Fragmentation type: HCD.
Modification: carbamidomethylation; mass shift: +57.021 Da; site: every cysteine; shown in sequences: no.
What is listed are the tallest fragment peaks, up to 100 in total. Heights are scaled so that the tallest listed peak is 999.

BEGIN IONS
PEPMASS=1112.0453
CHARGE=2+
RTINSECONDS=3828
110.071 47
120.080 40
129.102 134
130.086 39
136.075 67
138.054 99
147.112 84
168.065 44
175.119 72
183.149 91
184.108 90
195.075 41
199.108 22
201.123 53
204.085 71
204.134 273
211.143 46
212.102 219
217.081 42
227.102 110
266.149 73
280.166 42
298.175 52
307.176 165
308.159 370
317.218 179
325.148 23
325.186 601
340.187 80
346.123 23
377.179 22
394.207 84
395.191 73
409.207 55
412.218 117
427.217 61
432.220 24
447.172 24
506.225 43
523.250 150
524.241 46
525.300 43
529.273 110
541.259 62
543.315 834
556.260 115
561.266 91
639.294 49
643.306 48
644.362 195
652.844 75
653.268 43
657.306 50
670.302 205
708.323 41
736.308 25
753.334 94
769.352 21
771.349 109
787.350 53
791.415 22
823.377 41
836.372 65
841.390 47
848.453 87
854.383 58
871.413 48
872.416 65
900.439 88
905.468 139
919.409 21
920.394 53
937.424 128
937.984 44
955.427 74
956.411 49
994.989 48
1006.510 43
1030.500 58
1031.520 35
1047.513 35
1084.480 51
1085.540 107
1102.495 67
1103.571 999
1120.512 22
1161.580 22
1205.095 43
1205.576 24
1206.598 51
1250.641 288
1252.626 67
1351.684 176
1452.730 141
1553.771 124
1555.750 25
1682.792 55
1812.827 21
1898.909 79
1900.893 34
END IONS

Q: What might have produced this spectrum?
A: NPISEETTTFPTGGFTPEIGK
Reliability: very strong

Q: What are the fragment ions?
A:
ion	m/z
y1	147.112
y2	204.134
y3	317.218
y5	543.315
y6	644.362
y8	848.453
y9	905.468
y10	1006.510
y11	1103.571
y12	1250.641
y13	1351.684
y14	1452.730
y15	1553.771
y18	1898.909
b2	212.102
b3	325.186
b4	412.218
b5	541.259
b6	670.302
b7	771.349
b10	1120.512
y1-H2O	129.102
y1-NH3	130.086
y5-H2O	525.300
b2-NH3	195.075
b3-H2O	307.176
b3-NH3	308.159
b4-H2O	394.207
b4-NH3	395.191
b5-H2O	523.250
b6-NH3	653.268
b7-H2O	753.334
b8-H2O	854.383
b9-H2O	955.427
b9-NH3	956.411
b10-H2O	1102.495
a2	184.108
internal PI-CO	183.149
internal PT	199.108
internal IS	201.123
internal PI	211.143
internal SE	217.081
internal PE	227.102
internal PIS-H2O	280.166
internal PIS	298.175
internal PEI	340.187
internal SEE	346.123
internal PISE	427.217
internal SEET	447.172
internal PISEE	556.260
internal PTGGFT	561.266
internal PISEET	657.306
immonium F	120.080

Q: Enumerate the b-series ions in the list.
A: b2, b3, b4, b5, b6, b7 and b10.

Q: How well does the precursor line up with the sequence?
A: The theoretical m/z is 1112.0444, which gives an error of +0.8 ppm.

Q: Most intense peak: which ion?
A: The peak at m/z 1103.571 is assigned to y11, which represents the last 11 residues (PTGGFTPEIGK), charge 1+.

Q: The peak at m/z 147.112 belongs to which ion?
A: The peak at m/z 147.112 is assigned to y1, which represents the last residue (K), charge 1+.